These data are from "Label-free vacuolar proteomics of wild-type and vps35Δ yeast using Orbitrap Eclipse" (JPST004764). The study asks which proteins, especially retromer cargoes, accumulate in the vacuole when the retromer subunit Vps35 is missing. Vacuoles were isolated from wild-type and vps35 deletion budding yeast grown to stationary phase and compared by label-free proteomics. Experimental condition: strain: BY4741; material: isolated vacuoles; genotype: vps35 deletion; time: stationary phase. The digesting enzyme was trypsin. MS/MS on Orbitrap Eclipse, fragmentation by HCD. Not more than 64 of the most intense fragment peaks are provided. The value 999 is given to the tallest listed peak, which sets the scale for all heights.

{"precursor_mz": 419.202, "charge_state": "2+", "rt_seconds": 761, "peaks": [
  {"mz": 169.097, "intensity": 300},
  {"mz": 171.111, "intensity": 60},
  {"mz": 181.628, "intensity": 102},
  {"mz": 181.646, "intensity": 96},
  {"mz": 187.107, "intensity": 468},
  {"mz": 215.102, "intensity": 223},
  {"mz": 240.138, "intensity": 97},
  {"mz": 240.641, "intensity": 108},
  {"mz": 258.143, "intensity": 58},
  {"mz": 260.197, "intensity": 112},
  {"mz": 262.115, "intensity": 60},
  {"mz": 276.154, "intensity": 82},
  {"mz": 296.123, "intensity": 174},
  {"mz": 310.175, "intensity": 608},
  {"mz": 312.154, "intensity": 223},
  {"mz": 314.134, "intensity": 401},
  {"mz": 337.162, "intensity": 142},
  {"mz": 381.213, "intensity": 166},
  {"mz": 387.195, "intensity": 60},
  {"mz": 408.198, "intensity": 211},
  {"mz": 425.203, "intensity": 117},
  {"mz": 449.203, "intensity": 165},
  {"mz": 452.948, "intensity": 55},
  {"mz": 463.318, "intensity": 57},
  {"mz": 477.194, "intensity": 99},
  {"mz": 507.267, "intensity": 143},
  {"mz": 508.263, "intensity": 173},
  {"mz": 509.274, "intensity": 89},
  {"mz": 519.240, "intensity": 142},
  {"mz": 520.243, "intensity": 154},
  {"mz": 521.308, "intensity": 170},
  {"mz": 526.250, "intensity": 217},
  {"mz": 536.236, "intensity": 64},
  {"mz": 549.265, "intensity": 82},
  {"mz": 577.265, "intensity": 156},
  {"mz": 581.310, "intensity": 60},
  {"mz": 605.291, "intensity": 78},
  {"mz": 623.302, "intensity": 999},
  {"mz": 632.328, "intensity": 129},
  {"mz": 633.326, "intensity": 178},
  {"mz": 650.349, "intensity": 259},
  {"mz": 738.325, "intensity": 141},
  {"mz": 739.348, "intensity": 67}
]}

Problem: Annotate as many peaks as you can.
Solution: {"187.107": "a2+", "215.102": "b2+", "296.123": "DPT-H2O internal", "310.175": "y2+", "312.154": "b3+", "314.134": "DPT internal", "425.203": "y3+", "477.194": "PTDY internal", "526.250": "y4+", "605.291": "y5-H2O+", "623.302": "y5+", "738.325": "y6+"}

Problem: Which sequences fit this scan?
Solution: VDPTDYK
Probability: 99%
Competing matches: none found

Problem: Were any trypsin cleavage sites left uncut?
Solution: No.

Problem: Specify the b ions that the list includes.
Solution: b2 and b3.

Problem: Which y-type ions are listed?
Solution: y2, y3, y4, y5 and y6.